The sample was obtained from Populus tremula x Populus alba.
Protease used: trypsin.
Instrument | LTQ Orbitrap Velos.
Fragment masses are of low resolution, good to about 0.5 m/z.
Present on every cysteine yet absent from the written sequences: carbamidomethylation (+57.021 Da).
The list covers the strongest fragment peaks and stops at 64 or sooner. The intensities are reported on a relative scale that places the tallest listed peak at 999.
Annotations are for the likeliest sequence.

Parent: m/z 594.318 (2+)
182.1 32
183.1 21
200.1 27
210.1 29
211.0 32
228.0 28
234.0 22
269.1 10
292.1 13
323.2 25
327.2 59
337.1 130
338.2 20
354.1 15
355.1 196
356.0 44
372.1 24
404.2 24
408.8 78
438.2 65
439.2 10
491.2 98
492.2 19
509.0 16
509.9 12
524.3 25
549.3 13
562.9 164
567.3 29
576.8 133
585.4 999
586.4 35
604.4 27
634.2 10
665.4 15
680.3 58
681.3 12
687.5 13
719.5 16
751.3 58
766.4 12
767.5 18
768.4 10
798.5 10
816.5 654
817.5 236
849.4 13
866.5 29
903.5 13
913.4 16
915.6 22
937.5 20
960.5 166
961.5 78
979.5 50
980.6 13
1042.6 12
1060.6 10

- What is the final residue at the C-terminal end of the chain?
  Lysine (K)

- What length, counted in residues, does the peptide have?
  The peptide has 12 residues.

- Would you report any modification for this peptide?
  Nope.

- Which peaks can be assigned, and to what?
  200.1 = a2; 210.1 = b2-H2O; 211.0 = b2-NH3; 228.0 = b2; 234.0 = y2; 355.1 = b4-NH3; 356.0 = b4-NH3 M+1; 372.1 = b4; 404.2 = y4; 408.8 = y8²⁺; 491.2 = y5; 492.2 = y5 M+1; 567.3 = b6-NH3; 585.4 = p-H2O²⁺; 604.4 = y6; 680.3 = b7-NH3; 681.3 = b7-NH3 M+1; 816.5 = y8; 817.5 = y8 M+1; 937.5 = b10-NH3; 960.5 = y10; 961.5 = y10 M+1

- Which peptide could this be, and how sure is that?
  QVGSPDISGLSK - 99%

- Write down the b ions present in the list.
  b2 and b4.

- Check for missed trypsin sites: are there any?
  Zero missed sites.

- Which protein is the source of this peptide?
  Uncharacterized protein (POPTR_002G169100v4, A0ACC0TEV5, Populus trichocarpa), residues 167 to 178; it is shared, with other genes numbering 3.

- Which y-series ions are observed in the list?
  y2, y4, y5, y6, y8 and y10.